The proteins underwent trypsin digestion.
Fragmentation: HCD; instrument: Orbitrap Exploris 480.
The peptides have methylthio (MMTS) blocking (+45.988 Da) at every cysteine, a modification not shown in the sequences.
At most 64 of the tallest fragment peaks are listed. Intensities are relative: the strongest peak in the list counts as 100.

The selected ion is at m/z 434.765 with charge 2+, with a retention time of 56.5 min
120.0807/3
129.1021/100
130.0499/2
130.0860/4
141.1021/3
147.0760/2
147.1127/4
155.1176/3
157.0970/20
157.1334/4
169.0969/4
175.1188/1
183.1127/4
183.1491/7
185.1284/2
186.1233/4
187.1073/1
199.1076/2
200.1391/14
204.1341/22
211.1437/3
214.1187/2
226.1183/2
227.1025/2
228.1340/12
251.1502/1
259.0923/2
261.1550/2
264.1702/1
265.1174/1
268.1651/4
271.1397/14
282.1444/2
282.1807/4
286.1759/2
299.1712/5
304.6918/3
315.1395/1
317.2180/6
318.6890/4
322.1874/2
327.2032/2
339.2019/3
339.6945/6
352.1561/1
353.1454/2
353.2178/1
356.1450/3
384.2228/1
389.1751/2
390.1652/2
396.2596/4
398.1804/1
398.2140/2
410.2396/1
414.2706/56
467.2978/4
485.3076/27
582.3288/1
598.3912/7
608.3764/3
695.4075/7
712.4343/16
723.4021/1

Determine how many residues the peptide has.
9 residues long.

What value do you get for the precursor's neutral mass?
Multiplying (m/z − 1.00728) by 2 gives a neutral mass of 867.515 Da.

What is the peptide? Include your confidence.
GVNLAPLGK (99%)

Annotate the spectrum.
129.1021,a2
414.2706,y4
485.3076,y5
204.1341,y2
157.0970,b2
712.4343,y7
200.1391,internal-NL-CO
271.1397,b3
228.1340,internal-NL
598.3912,y6
695.4075,y7-NH3
183.1491,internal-PL-CO
317.2180,y3
299.1712,internal-NLA
268.1651,internal-PLG
396.2596,y4-H2O
169.0969,internal-AP
147.1127,y1
157.1334,internal-LA-CO
186.1233,y2-H2O
130.0860,y1-NH3
282.1807,internal-LAP
339.2019,internal-APLG
141.1021,internal-AP-CO
211.1437,internal-PL
214.1187,internal-VN
327.2032,internal-VNL
185.1284,internal-LA
384.2228,b4
187.1073,y2-NH3